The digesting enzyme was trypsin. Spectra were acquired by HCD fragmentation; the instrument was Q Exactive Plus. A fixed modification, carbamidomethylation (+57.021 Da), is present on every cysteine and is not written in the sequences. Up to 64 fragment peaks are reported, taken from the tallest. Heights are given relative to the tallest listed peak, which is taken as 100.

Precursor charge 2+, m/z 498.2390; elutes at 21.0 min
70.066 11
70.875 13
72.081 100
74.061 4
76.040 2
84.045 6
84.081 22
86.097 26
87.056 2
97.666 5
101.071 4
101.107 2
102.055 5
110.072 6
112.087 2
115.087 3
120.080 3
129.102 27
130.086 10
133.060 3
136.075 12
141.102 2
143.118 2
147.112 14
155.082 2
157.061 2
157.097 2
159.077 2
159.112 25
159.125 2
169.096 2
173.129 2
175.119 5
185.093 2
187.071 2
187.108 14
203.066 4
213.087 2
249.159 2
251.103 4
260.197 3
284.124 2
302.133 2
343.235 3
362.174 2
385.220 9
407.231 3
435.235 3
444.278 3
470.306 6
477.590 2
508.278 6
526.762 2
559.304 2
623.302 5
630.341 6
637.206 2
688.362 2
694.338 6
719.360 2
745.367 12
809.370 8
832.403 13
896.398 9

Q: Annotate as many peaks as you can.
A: 72.081 imm(V), 129.102 y1-18, 86.097 imm(L/I), 159.112 a2, 84.081 imm(K-17), 147.112 y1, 187.108 b2, 832.403 y8-64, 745.367 y7-64, 130.086 y1-17, 896.398 y8, 809.370 y7, 630.341 y6-64, 508.278 y4, 694.338 y6, 623.302 y5, 203.066 internal SD, 74.061 imm(T), 444.278 y4-64, 407.231 y3, 343.235 y3-64, 260.197 y2, 559.304 y5-64, 187.071 internal DA, 284.124 b3-18, 362.174 internal TM[Oxidation]L, 169.096 b2-18, 159.077 internal DA-28, 302.133 b3, 101.107 imm(K)

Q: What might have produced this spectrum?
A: VSDADTM[Oxidation]LK, 0.99

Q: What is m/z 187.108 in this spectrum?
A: The peak at m/z 187.108 is b2: the first 2 residues (VS), charge 1+.

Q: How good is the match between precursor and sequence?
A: The calculated m/z is 498.2393, so the error is -0.7 ppm.

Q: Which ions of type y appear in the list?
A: y1, y2, y3, y4, y5, y6, y7 and y8.